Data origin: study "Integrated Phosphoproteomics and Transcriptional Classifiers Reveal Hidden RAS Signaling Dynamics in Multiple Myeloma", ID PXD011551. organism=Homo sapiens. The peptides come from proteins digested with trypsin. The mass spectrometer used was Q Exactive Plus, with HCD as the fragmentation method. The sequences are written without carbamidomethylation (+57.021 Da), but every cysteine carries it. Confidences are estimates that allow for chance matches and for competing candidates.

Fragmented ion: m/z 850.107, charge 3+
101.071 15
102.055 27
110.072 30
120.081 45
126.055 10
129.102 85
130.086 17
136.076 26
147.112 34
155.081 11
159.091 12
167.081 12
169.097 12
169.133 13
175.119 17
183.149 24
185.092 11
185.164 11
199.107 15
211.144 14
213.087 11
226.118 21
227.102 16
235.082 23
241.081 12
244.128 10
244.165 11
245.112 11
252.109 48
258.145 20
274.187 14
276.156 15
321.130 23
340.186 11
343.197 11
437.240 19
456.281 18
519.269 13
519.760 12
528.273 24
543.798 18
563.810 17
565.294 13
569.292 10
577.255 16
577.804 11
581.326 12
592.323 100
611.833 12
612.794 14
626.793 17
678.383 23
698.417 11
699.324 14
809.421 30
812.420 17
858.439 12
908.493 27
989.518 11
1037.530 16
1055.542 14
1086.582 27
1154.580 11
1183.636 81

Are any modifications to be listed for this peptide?
Yes, list phosphorylation on S3.

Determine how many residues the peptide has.
It contains 21 residues.

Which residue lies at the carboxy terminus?
Lysine (K)

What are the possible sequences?
1) NHS[Phospho]QHILKDVIPPLEQLMVEK [99%]

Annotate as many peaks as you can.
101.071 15 imm Q
102.055 27 imm E
110.072 30 imm H
120.081 45 ?
126.055 10 ?
129.102 85 y1-H2O
130.086 17 y1-NH3
136.076 26 ?
147.112 34 y1
155.081 11 ?
159.091 12 ?
167.081 12 ?
169.097 12 ?
169.133 13 ?
175.119 17 ?
183.149 24 internal-IP-CO
185.092 11 ?
185.164 11 ?
199.107 15 ?
211.144 14 internal-IP
213.087 11 ?
226.118 21 ?
227.102 16 ?
235.082 23 b2-NH3
241.081 12 ?
244.128 10 internal-KD
244.165 11 ?
245.112 11 ?
252.109 48 b2
258.145 20 y2-H2O
274.187 14 ?
276.156 15 y2
321.130 23 b3-H3PO4
340.186 11 internal-PLE
343.197 11 internal-KDV
437.240 19 internal-PPLE
456.281 18 internal-LKDV
519.269 13 ?
519.760 12 ?
528.273 24 b9-H3PO4^2+
543.798 18 y9^2+
563.810 17 ?
565.294 13 internal-PPLEQ
569.292 10 ?
577.255 16 b9^2+
577.804 11 b10-H3PO4^2+
581.326 12 internal-PLEQL
592.323 100 y10^2+
611.833 12 ?
612.794 14 ?
626.793 17 b10^2+
678.383 23 internal-PPLEQL
698.417 11 ?
699.324 14 b6-H3PO4
809.421 30 ?
812.420 17 b7-H3PO4
858.439 12 y7-H2O
908.493 27 ?
989.518 11 ?
1037.530 16 ?
1055.542 14 b9-H3PO4
1086.582 27 y9
1154.580 11 ?
1183.636 81 y10

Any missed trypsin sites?
Cleavage did not occur after K8; the total is 1.

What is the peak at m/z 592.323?
m/z 592.323 = y10^2+; the last 10 residues (PPLEQLMVEK), charge 2+.

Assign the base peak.
m/z 592.323 represents y10^2+, namely the last 10 residues (PPLEQLMVEK), charge 2+.

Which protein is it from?
Rho GTPase-activating protein 15 (ARHGAP15, Q53QZ3), residues 62 to 82.